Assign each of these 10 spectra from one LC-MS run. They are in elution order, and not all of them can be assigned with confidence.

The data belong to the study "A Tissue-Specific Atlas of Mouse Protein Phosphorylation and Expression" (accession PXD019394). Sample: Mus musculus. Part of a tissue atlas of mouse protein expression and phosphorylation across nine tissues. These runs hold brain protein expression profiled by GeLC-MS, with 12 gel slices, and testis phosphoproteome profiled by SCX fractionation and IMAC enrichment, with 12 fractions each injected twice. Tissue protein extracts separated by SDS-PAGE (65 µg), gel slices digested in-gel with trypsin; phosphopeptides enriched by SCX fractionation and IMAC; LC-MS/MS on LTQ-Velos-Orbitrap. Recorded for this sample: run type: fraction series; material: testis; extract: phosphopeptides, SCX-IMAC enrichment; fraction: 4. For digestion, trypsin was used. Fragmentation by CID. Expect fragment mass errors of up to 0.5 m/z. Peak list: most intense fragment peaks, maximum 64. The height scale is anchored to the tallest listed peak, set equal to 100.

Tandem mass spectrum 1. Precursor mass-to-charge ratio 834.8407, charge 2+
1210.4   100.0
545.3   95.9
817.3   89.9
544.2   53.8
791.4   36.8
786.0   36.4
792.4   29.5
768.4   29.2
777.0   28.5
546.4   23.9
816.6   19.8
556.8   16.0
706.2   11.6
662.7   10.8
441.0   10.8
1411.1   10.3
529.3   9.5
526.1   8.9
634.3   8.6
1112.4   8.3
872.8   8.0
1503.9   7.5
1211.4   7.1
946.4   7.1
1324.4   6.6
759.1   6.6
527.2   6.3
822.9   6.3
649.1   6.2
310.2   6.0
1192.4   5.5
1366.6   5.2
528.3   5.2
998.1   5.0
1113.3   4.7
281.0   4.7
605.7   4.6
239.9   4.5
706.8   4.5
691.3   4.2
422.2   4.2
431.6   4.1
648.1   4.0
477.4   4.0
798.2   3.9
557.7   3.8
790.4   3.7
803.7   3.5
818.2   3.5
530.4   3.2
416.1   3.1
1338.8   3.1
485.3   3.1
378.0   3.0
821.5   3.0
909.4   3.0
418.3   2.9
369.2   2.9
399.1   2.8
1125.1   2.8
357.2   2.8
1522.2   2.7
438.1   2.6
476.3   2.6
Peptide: EQSNPS[+79.9663]PSQDTDGVK, 0.95
PTMs: phosphorylation on S6 | Error: -0.4 ppm | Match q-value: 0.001 | Order not fixed by the main ion series: E1-S3, P5-S6, P7-Q9, D10-T11, G13-K15
Assignments: b2-H2O 239.9; y4 418.3; b4-H2O 441.0; y11-H3PO4 2+ 556.8; y11 2+ 605.7; y6 634.3; y12 2+ 662.7; b6-NH3 or y13 2+ 706.2; precursor-H3PO4 2+ 786.0; y9 946.4; y11-H3PO4 1112.4; y11-H2O 1192.4; y11 1210.4; y11 M+1 1211.4; y12 1324.4; b12 1366.6

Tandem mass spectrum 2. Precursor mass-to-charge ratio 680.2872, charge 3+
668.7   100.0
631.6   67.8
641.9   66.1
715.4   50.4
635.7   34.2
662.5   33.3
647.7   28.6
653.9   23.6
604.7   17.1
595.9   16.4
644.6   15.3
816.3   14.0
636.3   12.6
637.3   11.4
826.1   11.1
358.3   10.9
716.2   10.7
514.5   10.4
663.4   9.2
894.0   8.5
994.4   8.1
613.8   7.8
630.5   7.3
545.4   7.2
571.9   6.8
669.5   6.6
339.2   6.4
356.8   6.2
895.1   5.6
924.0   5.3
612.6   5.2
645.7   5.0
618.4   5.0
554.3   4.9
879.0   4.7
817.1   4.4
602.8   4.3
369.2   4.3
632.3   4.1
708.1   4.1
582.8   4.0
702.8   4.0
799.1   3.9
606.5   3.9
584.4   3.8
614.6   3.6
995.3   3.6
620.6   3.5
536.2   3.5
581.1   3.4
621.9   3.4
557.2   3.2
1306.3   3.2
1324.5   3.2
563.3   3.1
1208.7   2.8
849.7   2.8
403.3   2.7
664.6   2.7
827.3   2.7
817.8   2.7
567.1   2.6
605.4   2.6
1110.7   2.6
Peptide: SS[+79.9663]STRS[+79.9663]IDTQTPSVQER, 0.10 or S[+79.9663]SSTRS[+79.9663]IDTQTPSVQER, 0.10 or S[+79.9663]S[+79.9663]STRSIDTQTPSVQER, 0.10 or SS[+79.9663]STRSIDT[+79.9663]QTPSVQER, 0.10
Localization is not certain.
Assignments (best match): y6 2+ 358.3; b10-H3PO4 2+ 563.3; y15 3+ 595.9; b11-H3PO4 2+ 613.8; y5 618.4; precursor-H3PO4 3+ 647.7; b11-H2O 2+ 653.9; b12-H3PO4 2+ or b11 2+ 662.5; y6 715.4; y6 M+1 716.2; y13 2+ 799.1; y7 816.3; y7 M+1 817.1; y14 2+ 849.7; b8 994.4; b8 M+1 995.3; b11 1324.5

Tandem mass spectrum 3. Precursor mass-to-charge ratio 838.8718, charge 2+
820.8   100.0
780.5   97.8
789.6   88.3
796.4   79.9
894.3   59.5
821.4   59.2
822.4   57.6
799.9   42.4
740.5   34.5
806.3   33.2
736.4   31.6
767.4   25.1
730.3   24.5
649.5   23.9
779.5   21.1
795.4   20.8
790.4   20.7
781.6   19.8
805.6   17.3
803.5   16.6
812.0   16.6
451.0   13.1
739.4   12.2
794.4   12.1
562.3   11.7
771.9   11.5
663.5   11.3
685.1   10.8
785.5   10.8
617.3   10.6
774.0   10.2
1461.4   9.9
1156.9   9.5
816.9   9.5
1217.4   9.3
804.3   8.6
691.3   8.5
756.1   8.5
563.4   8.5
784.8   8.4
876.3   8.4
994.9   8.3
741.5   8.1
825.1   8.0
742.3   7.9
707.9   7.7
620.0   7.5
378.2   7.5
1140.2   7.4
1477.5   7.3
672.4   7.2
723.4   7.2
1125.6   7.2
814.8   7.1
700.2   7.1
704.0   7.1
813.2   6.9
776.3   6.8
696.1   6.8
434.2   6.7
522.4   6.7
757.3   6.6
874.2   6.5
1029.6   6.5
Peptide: AQSTDS[+79.9663]LGTSSSLQSK, 0.60 or AQST[+79.9663]DSLGTSSSLQSK, 0.25 or AQS[+79.9663]TDSLGTSSSLQSK, 0.15
Localization is not certain.
Assignments (best match): y5 562.3; y6 649.5; y13 2+ 696.1; y7 736.4; y14 2+ 739.4; precursor-H3PO4 2+ 789.6; y15-H2O 2+ 794.4; y15 2+ 803.5; y9 894.3; b13-H3PO4 1217.4; y14 1477.5

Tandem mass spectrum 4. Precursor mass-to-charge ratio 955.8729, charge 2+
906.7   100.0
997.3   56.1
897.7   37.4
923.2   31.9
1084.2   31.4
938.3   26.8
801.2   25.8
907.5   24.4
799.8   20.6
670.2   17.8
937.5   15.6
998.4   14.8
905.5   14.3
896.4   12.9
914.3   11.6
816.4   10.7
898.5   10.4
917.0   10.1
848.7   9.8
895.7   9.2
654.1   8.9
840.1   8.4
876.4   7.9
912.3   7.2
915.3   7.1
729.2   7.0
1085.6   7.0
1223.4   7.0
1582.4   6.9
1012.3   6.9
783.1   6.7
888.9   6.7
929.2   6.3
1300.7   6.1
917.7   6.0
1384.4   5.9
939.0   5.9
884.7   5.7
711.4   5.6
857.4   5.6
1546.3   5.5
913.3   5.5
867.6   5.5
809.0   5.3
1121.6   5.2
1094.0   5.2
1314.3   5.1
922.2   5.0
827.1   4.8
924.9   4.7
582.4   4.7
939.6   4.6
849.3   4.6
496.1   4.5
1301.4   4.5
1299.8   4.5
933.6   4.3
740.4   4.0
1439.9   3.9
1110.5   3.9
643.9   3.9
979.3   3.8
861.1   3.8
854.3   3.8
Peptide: TINS[+79.9663]DSESPVMSSDSM[+15.9949]K, 0.55 or TINSDS[+79.9663]ESPVMSSDSM[+15.9949]K, 0.25 or TINS[+79.9663]DSESPVM[+15.9949]SSDSMK, 0.15
Localization is not certain.
Assignments (best match): y6 670.2; b7-H3PO4 729.2; y15-H3PO4 2+ 799.8; y7 801.2; b8-H3PO4 816.4; b7 827.1; y15-H2O 2+ or y15-NH3 2+ 840.1; y15 2+ 848.7; y16 2+ 905.5; precursor-H3PO4 2+ 906.7; b9-H3PO4 913.3; b8 914.3; b8 M+1 915.3; y9-H2O 979.3; y9 997.3; y9 M+1 998.4; b10-H3PO4 1012.3; y10 1084.2; b10 1110.5; b11-H2O 1223.4

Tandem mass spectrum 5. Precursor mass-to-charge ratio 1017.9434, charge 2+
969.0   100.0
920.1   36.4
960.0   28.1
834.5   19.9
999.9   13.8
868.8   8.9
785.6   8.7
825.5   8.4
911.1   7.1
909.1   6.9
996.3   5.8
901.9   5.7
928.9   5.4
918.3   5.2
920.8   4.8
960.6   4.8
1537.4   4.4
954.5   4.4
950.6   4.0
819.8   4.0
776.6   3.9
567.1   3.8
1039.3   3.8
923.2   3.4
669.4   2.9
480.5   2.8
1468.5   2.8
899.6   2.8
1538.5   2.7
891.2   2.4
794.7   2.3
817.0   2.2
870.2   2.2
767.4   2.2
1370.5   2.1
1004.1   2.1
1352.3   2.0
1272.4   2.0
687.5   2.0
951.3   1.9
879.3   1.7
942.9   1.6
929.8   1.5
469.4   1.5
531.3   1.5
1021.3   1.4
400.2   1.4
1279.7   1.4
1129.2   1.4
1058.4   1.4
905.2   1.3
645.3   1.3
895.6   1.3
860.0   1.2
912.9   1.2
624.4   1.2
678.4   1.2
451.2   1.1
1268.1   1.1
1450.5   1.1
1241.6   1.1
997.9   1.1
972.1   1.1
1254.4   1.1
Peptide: SLS[+79.9663]PLSGTTDTKAES[+79.9663]PAGR, 0.95
PTMs: phosphorylation on S3 and phosphorylation on S15 | Error: +0.7 ppm | Order not fixed by the main ion series: S1-S3, P4-D10, T11-K12, A13-E14, S15-R19
Assignments: y7-H3PO4 669.4; y7 767.4; y15 2+ or y16-H3PO4 2+ 785.6; y16-H2O 2+ 825.5; y16 2+ 834.5; y17-H3PO4 2+ 868.8; precursor-H3PO4 2+ 969.0; y9 996.3; b10 1039.3; b13-H3PO4 1241.6; y13-H3PO4 1272.4; y13-H2O 1352.3; b14 1468.5; b15-H3PO4 1537.4; b15-H3PO4 M+1 1538.5

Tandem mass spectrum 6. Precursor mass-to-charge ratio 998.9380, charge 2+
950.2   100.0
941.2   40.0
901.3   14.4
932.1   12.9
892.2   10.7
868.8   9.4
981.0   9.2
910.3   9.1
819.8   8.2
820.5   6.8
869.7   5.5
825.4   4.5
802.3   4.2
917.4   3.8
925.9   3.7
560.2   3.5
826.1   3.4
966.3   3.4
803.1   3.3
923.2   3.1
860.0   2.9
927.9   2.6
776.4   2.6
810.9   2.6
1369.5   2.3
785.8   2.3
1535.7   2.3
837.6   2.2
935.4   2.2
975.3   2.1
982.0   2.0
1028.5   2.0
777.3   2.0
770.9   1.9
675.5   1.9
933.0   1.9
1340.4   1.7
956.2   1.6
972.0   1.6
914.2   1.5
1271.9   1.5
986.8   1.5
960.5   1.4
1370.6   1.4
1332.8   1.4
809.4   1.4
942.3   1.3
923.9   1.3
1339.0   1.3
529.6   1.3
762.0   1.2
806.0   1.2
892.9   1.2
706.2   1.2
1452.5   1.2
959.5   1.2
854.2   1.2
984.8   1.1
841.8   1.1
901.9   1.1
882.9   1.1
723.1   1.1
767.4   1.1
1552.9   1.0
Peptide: YPSS[+79.9663]ISSS[+79.9663]PQKDLTQAK, 0.70 or YPSS[+79.9663]ISS[+79.9663]SPQKDLTQAK, 0.05 or YPSSISS[+79.9663]S[+79.9663]PQKDLTQAK, 0.05
Localization is not certain.
Assignments (best match): y5 560.2; y14-H3PO4 2+ 776.4; b7 802.3; y15-H3PO4 2+ 819.8; y14 2+ 825.4; y15 2+ 868.8; b16 2+ 925.9; a8 941.2; precursor-H3PO4 2+ 950.2; y12 1369.5; y12 M+1 1370.6; b13-H3PO4 1452.5

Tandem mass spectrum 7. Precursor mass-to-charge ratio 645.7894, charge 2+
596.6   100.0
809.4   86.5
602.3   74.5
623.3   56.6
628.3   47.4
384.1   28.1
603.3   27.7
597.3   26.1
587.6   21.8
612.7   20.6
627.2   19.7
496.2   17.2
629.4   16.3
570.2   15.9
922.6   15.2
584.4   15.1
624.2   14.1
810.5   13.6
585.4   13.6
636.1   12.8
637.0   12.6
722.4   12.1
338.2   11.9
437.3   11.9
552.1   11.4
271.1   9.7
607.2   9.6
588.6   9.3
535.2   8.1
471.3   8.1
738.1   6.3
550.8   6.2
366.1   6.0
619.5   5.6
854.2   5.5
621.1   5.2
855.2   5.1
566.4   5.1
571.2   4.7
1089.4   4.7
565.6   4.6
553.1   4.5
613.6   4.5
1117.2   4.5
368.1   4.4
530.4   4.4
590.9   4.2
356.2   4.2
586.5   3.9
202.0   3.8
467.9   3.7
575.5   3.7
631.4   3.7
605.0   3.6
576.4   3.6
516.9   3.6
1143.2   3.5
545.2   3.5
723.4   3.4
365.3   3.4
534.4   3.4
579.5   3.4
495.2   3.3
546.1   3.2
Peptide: SNS[+79.9663]ISVGEVYR, 0.99
PTMs: phosphorylation on S3 | Error: -0.8 ppm | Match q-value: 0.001 | Order not fixed by the main ion series: Y10-R11
Assignments: b2 202.0; b3-H3PO4 271.1; y2 338.2; b4-H3PO4 384.1; y3 437.3; b5-H3PO4 471.3; y4 566.4; b6-H3PO4 570.2; b6-H3PO4 M+1 571.2; precursor-H3PO4 2+ 596.6; y10 2+ 602.3; y5 623.3; y5 M+1 624.2; b7-H3PO4 627.2; y6 722.4; y6 M+1 723.4; y7 809.4; y7 M+1 810.5; y8 922.6

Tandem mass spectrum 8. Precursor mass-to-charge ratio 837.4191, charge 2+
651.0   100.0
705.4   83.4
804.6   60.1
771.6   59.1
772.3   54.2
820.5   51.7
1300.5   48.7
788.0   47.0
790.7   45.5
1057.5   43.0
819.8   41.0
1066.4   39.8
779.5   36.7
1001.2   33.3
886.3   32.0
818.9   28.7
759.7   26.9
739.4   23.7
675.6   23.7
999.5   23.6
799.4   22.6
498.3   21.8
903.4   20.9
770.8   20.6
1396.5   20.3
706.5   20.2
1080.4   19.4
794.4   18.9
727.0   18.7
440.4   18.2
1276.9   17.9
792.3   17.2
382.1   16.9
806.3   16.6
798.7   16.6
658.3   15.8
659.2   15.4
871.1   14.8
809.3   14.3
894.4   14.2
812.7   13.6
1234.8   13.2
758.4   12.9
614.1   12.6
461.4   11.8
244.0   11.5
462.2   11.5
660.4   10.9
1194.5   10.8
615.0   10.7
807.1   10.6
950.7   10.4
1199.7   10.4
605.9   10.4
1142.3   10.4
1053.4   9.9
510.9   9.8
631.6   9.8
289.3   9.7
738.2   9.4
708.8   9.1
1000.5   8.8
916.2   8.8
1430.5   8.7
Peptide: QSGTPGFLT[+79.9663]PPAPVPK, 0.99
PTMs: phosphorylation on T9 | Error: +0.6 ppm | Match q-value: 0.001 | Order not fixed by the main ion series: Q1-T4, P5-F7, P11-A12, P13-V14, P15-K16
Assignments: y2 244.0; y4 440.4; b6-NH3 or y5 510.9; y12 2+ 651.0; b7-NH3 658.3; y7 705.4; y7 M+1 706.5; precursor-H3PO4 2+ 788.0; y8 886.3; y9 999.5; y9 M+1 1000.5; b10 1066.4; y12 1300.5; b14 1430.5

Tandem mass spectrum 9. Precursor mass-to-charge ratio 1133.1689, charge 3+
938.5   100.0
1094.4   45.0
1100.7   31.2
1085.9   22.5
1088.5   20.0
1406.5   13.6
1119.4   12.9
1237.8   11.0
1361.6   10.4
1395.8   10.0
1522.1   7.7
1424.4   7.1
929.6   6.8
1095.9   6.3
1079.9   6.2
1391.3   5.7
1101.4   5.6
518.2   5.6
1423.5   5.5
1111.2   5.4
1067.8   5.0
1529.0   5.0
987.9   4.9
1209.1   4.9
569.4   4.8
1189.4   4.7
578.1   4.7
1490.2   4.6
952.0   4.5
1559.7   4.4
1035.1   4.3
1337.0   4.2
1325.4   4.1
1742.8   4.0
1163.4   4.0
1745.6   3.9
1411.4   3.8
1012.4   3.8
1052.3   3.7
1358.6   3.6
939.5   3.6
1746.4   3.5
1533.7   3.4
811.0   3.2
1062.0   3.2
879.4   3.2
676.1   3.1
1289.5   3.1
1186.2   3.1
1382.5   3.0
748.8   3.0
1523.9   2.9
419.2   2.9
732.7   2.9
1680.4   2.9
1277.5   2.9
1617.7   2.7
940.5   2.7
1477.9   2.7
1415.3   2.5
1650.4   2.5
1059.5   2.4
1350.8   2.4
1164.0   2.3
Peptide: LEVTS[+79.9663]DS[+79.9663]EDASEVPEWLREGEYVVVGTNK, 0.60 or LEVT[+79.9663]SDS[+79.9663]EDASEVPEWLREGEYVVVGTNK, 0.25 or LEVT[+79.9663]S[+79.9663]DSEDASEVPEWLREGEYVVVGTNK, 0.05
Localization is not certain.
Assignments (best match): y4 419.2; y5 518.2; y8 879.4; y16 2+ 938.5; y17 2+ 987.9; b18-NH3 2+ 1094.4; precursor-H3PO4 3+ 1100.7; b9-NH3 1119.4; b12-H3PO4 1325.4; y23 2+ 1337.0; y12 1350.8; b12-NH3 1406.5; b12 1423.5; b13-H3PO4 1424.4; b25 2+ 1490.2

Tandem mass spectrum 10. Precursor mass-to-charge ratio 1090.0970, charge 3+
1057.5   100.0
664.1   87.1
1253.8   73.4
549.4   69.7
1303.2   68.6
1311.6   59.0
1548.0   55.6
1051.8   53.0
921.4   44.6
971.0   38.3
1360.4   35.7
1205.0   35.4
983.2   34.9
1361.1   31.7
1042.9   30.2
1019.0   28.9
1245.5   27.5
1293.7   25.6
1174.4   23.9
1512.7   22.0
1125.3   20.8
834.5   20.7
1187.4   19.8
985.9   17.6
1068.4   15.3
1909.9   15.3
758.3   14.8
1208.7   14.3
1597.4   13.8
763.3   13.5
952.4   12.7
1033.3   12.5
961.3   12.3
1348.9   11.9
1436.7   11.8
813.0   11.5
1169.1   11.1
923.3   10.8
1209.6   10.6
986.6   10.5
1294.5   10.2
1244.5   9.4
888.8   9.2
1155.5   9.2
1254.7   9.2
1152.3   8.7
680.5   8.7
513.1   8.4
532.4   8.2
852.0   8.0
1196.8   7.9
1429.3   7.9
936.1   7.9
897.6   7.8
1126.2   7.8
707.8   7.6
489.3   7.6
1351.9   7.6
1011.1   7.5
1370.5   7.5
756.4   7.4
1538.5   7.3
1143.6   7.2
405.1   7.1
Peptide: S[+79.9663]AVHYDEDSGS[+79.9663]EEETLQYFSAVDPNYR, 0.25 or S[+79.9663]AVHYDEDS[+79.9663]GSEEETLQYFSAVDPNYR, 0.15 or S[+79.9663]AVHYDEDSGSEEET[+79.9663]LQYFSAVDPNYR, 0.10 or SAVHYDEDS[+79.9663]GS[+79.9663]EEETLQYFSAVDPNYR, 0.10
Localization is not certain.
Assignments (best match): y4-NH3 532.4; y4 549.4; y5 664.1; y11 2+ 680.5; y6 763.3; y7 834.5; y14 2+ 852.0; y8 921.4; b9-H3PO4 986.6; b18-H3PO4 2+ 1051.8; precursor-H3PO4 3+ 1057.5; y9 1068.4; b19-H3PO4 2+ 1125.3; b20-H3PO4 2+ 1169.1; b19 2+ 1174.4; b21-H2O 2+ 1244.5; b21 2+ 1253.8; b22 2+ 1303.2; b23-H3PO4 2+ 1311.6; y23-H3PO4 2+ 1348.9; b23 2+ or b24-H3PO4 2+ 1360.4; b26 2+ 1548.0; b16 1909.9